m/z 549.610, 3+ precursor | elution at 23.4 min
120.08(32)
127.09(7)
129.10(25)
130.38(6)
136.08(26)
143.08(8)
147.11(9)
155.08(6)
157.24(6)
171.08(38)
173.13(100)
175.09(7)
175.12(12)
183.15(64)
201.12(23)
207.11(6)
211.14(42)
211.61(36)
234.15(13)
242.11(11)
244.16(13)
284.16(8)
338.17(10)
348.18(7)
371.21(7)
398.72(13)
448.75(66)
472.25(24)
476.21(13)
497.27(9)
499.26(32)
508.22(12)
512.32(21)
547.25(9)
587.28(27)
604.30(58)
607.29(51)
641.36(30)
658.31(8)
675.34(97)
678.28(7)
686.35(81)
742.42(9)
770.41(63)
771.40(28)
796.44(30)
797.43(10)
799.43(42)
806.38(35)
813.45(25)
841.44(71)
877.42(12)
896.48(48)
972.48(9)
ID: IRELEEAMAGERDK (0.99)
Chemical formula: C67H115N21O25S; Calculated monoisotopic mass: 1645.8094 Da; Matched intensity: 35%; Backbone bonds with an ion: 7 of 13; Observed mass: 1645.808 Da
Matched peaks: y6 at 675.34; b7 at 841.44; b6 at 770.41; y5 at 604.30; y7 at 806.38; b5 at 641.36; y5-NH3 at 587.28; y1-H2O at 129.10; a7 at 813.45; b4 at 512.32; y8 at 877.42; y6^2 at 338.17; b8 at 972.48; y1 at 147.11; y6-NH3 at 658.31; b2-NH3^2 at 127.09

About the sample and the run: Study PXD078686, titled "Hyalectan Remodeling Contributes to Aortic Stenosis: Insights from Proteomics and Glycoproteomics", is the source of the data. Sample species: Homo sapiens. Human aortic valve leaflets from heart transplant donors (controls) and from patients with calcific aortic valve disease, the latter split into noncalcified and calcified regions, were profiled by extracellular matrix proteomics to study hyalectan remodelling. This dataset holds the guanidine hydrochloride (core matrisome) extracts. Recorded for this sample: material: aortic valve leaflet; extract: 4 M guanidine hydrochloride extract (core matrisome), deglycosylated. Protease for the digest: trypsin. Tandem mass spectra were obtained on Q Exactive HF by means of HCD fragmentation.